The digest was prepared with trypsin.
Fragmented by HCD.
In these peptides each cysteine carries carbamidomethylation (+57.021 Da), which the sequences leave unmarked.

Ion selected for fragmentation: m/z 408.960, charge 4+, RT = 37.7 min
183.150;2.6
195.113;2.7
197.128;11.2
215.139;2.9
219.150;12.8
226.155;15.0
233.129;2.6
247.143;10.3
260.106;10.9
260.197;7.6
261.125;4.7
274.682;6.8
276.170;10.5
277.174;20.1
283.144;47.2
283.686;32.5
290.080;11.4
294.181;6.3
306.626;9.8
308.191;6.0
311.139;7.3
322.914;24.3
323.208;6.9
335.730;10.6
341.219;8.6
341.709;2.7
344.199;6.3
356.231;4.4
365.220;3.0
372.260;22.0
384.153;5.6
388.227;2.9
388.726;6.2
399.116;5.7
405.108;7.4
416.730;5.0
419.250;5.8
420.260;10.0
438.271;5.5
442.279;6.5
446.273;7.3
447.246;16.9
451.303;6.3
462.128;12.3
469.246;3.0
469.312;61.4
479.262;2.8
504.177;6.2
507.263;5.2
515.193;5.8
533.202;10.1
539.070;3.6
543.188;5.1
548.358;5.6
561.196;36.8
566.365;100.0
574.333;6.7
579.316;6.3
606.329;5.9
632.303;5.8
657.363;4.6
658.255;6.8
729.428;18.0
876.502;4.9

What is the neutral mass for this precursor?
(m/z − 1.00728) × 4 = 1631.811 Da.

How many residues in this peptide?
14 residues long.

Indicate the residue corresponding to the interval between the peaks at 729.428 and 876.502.
The gap comes to 147.074. The residue that fits is phenylalanine (F), residue mass 147.068.

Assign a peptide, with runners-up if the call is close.
#1 VCEDGPVFYPPPKK (prob. 99%)

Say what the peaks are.
- 566.365: y5
- 469.312: y4
- 283.144: internal FY-CO
- 561.196: b5
- 283.686: y5^2+
- 372.260: y3
- 729.428: y6
- 226.155: internal PK
- 219.150: internal VF-CO
- 462.128: internal CEDG
- 290.080: internal CE
- 197.128: internal PV
- 260.106: b2
- 247.143: internal VF
- 533.202: a5
- 420.260: internal PPPK
- 405.108: internal CED
- 311.139: internal FY
- 323.208: internal PPK
- 658.255: b6
- 344.199: internal PVF
- 451.303: y4-H2O
- 504.177: b4
- 507.263: internal PVFY
- 543.188: b5-H2O
- 876.502: y7
- 261.125: internal YP
- 365.220: y6^2+
- 195.113: internal PP
- 233.129: internal YP-CO